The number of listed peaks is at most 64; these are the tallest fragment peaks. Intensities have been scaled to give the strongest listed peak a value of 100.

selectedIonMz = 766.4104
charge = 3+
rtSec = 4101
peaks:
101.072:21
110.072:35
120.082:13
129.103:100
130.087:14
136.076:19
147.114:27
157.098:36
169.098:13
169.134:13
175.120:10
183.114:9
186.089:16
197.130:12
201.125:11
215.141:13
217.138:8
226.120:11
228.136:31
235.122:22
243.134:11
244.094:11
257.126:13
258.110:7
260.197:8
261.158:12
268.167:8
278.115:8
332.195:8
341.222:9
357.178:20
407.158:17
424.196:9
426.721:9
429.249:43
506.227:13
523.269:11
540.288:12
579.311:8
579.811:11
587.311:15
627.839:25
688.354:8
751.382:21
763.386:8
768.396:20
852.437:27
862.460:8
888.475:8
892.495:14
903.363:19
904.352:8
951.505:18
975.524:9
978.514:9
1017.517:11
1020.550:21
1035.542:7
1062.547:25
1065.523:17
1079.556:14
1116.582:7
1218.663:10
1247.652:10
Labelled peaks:
147.114  y1
261.158  y2
332.195  y3
429.249  y4
852.437  y8
426.721  y8^2+
951.505  y9
1218.663  y12
1035.542  y20^2+
157.098  b2
228.136  b3
751.382  b8
978.514  b10
1079.556  b11
540.288  b11^2+
1247.652  b13
130.087  y1-NH3
1062.547  y21-NH3^2+
579.811  b12-H2O^2+
862.460  b18-NH3^2+
129.103  a2
169.098  internal PA
183.114  internal LS-H2O
186.089  internal AN
201.125  internal LS
226.120  internal QP
258.110  internal AAD
268.167  internal PAV
357.178  internal VAAD
424.196  internal TGHQ
101.072  immonium Q
110.072  immonium H
Peptide call: GVAADLSHINTPAVVTGHQPANK (0.99)
Modifications: none | Chemical formula: C99H161N31O32 | Theoretical neutral mass: 2296.1924 Da | Error: +7.4 ppm | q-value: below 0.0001 | Taxon: Candida albicans

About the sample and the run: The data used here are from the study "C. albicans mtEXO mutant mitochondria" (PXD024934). Taxonomy: Candida albicans. Recorded for this sample: material: isolated mitochondria; extract: FASP trypsin digest. The sample was digested using trypsin. Run on LTQ Orbitrap Elite, fragmented with HCD.